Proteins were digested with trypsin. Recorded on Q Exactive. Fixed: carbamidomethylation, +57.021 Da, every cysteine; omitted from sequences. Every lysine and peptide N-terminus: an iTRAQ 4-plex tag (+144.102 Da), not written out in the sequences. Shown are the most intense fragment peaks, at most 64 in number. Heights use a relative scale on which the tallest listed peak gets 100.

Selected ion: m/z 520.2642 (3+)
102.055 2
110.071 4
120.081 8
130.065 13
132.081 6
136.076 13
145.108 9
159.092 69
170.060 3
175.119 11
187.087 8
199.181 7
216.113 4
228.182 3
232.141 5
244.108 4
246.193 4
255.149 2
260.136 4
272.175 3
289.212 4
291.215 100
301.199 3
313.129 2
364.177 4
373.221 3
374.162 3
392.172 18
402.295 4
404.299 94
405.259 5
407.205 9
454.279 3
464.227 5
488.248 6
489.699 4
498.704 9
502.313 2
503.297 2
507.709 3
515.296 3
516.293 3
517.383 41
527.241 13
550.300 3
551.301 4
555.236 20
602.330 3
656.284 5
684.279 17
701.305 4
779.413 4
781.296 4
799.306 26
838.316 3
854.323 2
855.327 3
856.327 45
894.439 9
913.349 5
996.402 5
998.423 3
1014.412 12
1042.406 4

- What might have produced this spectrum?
  1. SCYEDGWLIK (secure)

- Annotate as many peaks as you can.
  102.055 -> imm(E); 136.076 -> imm(Y); 145.108 -> cleaved tag; 159.092 -> imm(W); 216.113 -> internal GW-CO; 232.141 -> b1; 244.108 -> internal GW; 291.215 -> y1; 364.177 -> a2; 374.162 -> b2-H2O; 392.172 -> b2; 404.299 -> y2; 517.383 -> y3; 527.241 -> a3; 555.236 -> b3; 656.284 -> a4; 684.279 -> b4; 781.296 -> b5-H2O; 799.306 -> b5; 838.316 -> b6-H2O; 856.327 -> b6; 1014.412 -> a7; 1042.406 -> b7

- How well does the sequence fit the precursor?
  Computed m/z 520.2653, giving -2.1 ppm error.

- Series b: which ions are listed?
  b1, b2, b3, b4, b5, b6 and b7.

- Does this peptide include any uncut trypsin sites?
  There are none.

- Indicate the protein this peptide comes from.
  Glycine cleavage system H protein, mitochondrial (Gcsh, Q91WK5), residues 134 to 143.